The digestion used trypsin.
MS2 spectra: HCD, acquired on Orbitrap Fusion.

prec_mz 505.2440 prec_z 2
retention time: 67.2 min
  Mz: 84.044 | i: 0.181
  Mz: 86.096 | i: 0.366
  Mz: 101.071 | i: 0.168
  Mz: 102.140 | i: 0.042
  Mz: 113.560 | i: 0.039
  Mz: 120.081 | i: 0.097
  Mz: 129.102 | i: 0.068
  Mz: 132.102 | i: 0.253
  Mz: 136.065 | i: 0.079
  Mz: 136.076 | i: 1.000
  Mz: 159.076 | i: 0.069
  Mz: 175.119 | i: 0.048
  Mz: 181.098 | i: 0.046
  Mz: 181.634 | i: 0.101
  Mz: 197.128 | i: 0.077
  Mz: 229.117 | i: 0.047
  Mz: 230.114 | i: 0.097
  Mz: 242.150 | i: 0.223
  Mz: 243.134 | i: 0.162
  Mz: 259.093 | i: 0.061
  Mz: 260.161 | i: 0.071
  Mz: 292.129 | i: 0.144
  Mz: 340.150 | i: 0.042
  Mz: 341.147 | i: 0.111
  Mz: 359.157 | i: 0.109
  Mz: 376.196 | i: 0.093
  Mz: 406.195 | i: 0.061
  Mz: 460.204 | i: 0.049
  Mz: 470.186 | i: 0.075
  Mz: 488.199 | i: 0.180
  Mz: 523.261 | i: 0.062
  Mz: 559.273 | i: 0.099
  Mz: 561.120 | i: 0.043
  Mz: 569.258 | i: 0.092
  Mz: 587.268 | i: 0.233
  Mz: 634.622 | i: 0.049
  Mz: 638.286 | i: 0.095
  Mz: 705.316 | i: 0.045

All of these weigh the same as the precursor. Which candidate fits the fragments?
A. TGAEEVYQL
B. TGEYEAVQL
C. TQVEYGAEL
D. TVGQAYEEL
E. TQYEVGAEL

(A)
Match counts for b and y ions: 7 for A, 3 for B, 2 for C, 1 for D and 2 for E.

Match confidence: 0.99
What each peak is: {"y1": 132.10, "y2": 260.16, "b2": 159.08, "b3": 230.11, "b4": 359.16, "b5": 488.20, "b6": 587.27, "y2-H2O": 242.15, "y2-NH3": 243.13, "y3-NH3": 406.20, "b4-H2O": 341.15, "b5-H2O": 470.19, "b6-H2O": 569.26, "a5": 460.20, "a6": 559.27, "internal EV": 229.12, "internal EE": 259.09, "internal YQ": 292.13, "imm. E-H2O": 84.04, "imm. L/I": 86.10, "imm. Q": 101.07, "imm. Y": 136.08}